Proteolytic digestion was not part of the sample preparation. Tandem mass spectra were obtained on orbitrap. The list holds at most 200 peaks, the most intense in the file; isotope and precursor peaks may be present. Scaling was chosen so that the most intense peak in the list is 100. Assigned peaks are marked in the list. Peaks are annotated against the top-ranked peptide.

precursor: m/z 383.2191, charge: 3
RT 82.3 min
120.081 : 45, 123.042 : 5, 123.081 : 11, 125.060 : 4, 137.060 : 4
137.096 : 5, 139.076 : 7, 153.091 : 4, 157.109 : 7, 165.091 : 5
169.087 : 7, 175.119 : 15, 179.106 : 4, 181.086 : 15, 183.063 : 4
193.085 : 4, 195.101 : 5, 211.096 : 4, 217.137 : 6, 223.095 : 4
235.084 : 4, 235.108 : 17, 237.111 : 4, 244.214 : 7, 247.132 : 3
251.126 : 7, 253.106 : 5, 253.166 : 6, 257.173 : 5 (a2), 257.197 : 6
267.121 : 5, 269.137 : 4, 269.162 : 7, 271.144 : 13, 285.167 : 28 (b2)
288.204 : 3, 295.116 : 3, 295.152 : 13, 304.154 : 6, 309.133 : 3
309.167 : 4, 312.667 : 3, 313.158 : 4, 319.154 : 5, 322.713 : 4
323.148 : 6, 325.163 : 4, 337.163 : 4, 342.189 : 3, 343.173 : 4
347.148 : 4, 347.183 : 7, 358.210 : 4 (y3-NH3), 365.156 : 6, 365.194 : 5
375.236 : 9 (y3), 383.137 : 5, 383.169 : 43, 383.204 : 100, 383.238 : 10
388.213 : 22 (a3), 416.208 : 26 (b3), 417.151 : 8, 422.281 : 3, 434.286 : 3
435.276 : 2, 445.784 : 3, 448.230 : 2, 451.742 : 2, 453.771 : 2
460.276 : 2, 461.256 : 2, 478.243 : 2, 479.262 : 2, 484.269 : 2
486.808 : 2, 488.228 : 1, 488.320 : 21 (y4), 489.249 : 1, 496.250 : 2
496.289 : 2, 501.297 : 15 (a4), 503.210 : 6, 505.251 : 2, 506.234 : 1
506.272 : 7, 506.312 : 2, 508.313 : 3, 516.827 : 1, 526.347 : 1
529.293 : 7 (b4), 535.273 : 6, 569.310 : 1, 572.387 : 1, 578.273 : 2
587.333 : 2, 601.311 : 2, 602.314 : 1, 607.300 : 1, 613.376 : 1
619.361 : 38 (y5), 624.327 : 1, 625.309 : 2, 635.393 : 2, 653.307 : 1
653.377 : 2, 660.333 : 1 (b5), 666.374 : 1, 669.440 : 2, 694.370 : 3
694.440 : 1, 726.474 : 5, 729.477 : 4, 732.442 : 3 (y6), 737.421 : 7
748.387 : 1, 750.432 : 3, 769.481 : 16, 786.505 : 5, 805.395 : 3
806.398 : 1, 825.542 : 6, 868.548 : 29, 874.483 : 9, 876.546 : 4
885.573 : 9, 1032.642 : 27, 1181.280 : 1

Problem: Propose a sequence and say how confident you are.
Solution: RQMIMIRSI (0.99)